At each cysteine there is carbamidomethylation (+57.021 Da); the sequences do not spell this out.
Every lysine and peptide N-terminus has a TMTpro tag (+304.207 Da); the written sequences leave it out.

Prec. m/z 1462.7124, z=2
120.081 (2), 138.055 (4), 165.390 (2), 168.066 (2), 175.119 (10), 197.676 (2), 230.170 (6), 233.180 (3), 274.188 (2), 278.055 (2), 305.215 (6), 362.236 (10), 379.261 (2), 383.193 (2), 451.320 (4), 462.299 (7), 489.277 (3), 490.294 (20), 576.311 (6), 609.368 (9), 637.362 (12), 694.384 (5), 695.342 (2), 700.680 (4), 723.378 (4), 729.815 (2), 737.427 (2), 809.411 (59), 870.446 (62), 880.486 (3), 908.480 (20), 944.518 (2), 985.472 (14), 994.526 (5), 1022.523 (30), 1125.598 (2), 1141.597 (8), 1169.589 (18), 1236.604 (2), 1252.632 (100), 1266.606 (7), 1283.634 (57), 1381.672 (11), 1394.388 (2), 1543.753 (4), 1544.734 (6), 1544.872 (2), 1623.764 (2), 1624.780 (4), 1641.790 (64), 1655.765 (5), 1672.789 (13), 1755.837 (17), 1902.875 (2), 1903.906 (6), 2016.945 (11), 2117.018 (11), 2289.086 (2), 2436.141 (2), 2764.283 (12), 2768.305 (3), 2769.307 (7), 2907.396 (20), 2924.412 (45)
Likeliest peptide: GQFGDVNFNPYEPAVDFFSSQVR, probability 0.99
Mass error: +0.0 ppm
Explained intensity: 85%
Source protein: Ribosome biogenesis protein BOP1 (BOP1, A0A9F5N593)
Location: 167-189
Protein's organism: Python bivittatus
Measured neutral mass: 2923.410 Da
Peak labels:
120.081 2 Imm-F
138.055 4 ?
165.390 2 ?
168.066 2 ?
175.119 10 y_1
197.676 2 ?
230.170 6 ?
233.180 3 ?
274.188 2 y_2
278.055 2 ?
305.215 6 tag ion
362.236 10 b_1
379.261 2 ?
383.193 2 int(PAVD)
451.320 4 ?
462.299 7 a_2
489.277 3 y_4
490.294 20 b_2
576.311 6 y_5
609.368 9 a_3
637.362 12 b_3
694.384 5 b_4
695.342 2 ?
700.680 4 ?
723.378 4 y_6
729.815 2 ?
737.427 2 ?
809.411 59 b_5
870.446 62 y_7
880.486 3 a_6
908.480 20 b_6
944.518 2 ?
985.472 14 y_8
994.526 5 a_7
1022.523 30 b_7
1125.598 2 ?
1141.597 8 a_8
1169.589 18 b_8
1236.604 2 ?
1252.632 100 y_11
1266.606 7 b_9-NH3
1283.634 57 b_9
1381.672 11 y_12
1394.388 2 ?
1543.753 4 b_11
1544.734 6 y_13
1544.872 2 ?
1623.764 2 ?
1624.780 4 ?
1641.790 64 y_14
1655.765 5 b_12-NH3
1672.789 13 b_12
1755.837 17 y_15
1902.875 2 ?
1903.906 6 ?
2016.945 11 y_17
2117.018 11 ?
2289.086 2 ?
2436.141 2 b_19
2764.283 12 ?
2768.305 3 ?
2769.307 7 ?
2907.396 20 ?
2924.412 45 prec

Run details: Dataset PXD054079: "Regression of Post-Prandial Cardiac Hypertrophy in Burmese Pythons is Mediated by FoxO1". Sample: Python bivittatus. The sample: material: heart ventricle tissue; mixed: pooled feeding timepoints (TMT multiplex). The protein sample was treated with trypsin for digestion. The measurements were made on Q Exactive HF-X. These are deconvoluted peaks, so an ion of higher charge, the precursor included, can appear at its 1+ m/z.